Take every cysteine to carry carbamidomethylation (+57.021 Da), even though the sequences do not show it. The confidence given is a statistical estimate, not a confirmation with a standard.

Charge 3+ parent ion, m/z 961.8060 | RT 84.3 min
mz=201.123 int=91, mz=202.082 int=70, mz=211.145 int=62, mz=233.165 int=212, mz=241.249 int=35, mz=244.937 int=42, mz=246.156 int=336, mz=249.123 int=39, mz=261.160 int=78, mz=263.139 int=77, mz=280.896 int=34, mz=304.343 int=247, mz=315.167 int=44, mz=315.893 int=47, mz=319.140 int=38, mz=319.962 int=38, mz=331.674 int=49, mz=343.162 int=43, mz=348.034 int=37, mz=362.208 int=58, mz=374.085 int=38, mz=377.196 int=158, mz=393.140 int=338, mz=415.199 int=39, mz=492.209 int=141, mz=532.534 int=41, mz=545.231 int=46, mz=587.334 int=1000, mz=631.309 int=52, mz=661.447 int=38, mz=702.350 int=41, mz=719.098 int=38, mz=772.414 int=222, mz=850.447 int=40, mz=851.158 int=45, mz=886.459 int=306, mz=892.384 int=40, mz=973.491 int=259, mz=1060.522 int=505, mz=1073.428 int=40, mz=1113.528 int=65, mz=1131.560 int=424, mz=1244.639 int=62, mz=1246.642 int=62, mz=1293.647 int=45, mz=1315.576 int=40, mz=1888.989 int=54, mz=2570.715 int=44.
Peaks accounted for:
587.334 y5
1060.522 y10
1131.560 y11
393.140 internal YND
246.156 y2
886.459 y8
973.491 y9
772.414 y7
233.165 a2
377.196 y3
492.209 internal VYND
201.123 internal SI
261.160 b2
263.139 internal VY
202.082 internal NS
211.145 internal PL
1244.639 y12
362.208 b3
631.309 b6-17
315.167 internal NSI
343.162 internal NDL
249.123 internal FT
Best hit: LFTANTDANSIVYNDLASSNGQPLMAR
Certainty: 90%
Formula: C123H195N35O43S
Share of listed intensity explained: 78%
Precursor neutral mass: 2882.396 Da
Order not shown by the fragments: L1-F2, A4-D15, G21-Q22, P23-L24, A26-R27

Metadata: The enzyme used for digestion was trypsin. Instrument: Q Exactive.